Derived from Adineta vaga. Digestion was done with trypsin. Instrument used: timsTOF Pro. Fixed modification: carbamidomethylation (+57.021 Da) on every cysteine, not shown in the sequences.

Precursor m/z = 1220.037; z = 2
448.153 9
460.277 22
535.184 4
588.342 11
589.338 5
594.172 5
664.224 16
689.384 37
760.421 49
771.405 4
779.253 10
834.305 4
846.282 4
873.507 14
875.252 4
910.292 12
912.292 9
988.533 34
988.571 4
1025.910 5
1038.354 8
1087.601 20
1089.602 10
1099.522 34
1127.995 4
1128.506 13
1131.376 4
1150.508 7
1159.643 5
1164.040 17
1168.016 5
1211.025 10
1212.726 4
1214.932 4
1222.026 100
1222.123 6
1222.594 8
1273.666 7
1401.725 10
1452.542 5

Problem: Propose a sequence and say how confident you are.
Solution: NADM[Oxidation]SEDMQQDAVDIATQALEK
Certainty: 99%

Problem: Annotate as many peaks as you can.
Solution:
460.277  y4
588.342  y5
689.384  y6
760.421  y7
873.507  y8
988.533  y9
1087.601  y10
1273.666  y12
1401.725  y13
448.153  b4
535.184  b5
664.224  b6
779.253  b7
910.292  b8
1038.354  b9
1211.025  precursor-H2O++

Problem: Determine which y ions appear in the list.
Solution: y4, y5, y6, y7, y8, y9, y10, y12 and y13.